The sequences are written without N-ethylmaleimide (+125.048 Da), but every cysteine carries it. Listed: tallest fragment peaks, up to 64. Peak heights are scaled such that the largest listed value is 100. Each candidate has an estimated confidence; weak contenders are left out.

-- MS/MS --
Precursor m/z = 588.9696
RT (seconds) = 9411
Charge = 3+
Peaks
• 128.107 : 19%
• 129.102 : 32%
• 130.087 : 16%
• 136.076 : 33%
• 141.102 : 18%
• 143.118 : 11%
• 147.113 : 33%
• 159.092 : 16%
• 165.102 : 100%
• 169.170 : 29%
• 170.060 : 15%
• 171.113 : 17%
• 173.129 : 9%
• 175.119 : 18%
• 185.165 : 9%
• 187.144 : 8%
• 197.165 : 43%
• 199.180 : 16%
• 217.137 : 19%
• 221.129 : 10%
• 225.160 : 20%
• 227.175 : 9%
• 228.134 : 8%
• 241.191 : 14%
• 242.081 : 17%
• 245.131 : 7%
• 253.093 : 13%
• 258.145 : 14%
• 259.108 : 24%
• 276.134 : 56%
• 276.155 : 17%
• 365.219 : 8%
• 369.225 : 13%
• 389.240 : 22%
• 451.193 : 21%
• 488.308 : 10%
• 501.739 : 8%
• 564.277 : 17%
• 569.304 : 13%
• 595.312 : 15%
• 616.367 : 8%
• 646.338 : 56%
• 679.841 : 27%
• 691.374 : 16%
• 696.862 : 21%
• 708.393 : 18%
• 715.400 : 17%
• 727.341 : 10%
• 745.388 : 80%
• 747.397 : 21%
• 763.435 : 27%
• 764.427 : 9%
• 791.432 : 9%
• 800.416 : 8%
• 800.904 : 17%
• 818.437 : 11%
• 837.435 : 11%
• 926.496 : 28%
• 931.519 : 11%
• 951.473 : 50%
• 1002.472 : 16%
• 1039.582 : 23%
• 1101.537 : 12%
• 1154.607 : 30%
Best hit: FQPTHDLYFQVLEK
Confidence: 0.99
Lower-ranked matches: -
Chemical formula: C84H121N19O23; Theoretical neutral mass: 1763.8883 Da; Error: -0.7 ppm; Backbone bonds with an ion: 12 of 13; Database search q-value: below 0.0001; From protein: Ectopic P granules protein 5 homolog (Epg5, Q9VE34); Position in protein: 1549-1562; Organism: Drosophila melanogaster; Residues whose order the peaks leave open: F1-Q2
Marked peaks: 147.113 -> y1 | 276.155 -> y2 | 389.240 -> y3 | 488.308 -> y4 | 616.367 -> y5 | 763.435 -> y6 | 926.496 -> y7 | 1039.582 -> y8 | 1154.607 -> y9 | 646.338 -> y10^2 | 696.862 -> y11^2 | 276.134 -> b2 | 1002.472 -> b8 | 501.739 -> b8^2 | 129.102 -> y1-18 | 130.087 -> y1-17 | 258.145 -> y2-18 | 800.416 -> y13-18^2 | 259.108 -> b2-17 | 228.134 -> QV internal | 253.093 -> HD internal | 451.193 -> PTHD internal | 564.277 -> PTHDL internal | 727.341 -> PTHDLY internal | 136.076 -> Imm-Y

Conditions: In terms of species, the sample is from Drosophila melanogaster. The sample: strain: S2R+; material: cells; genotype: control knockdown (lacZ dsRNA). Enzymatic digestion was performed using trypsin. Data were collected with HCD fragmentation on Q Exactive Plus.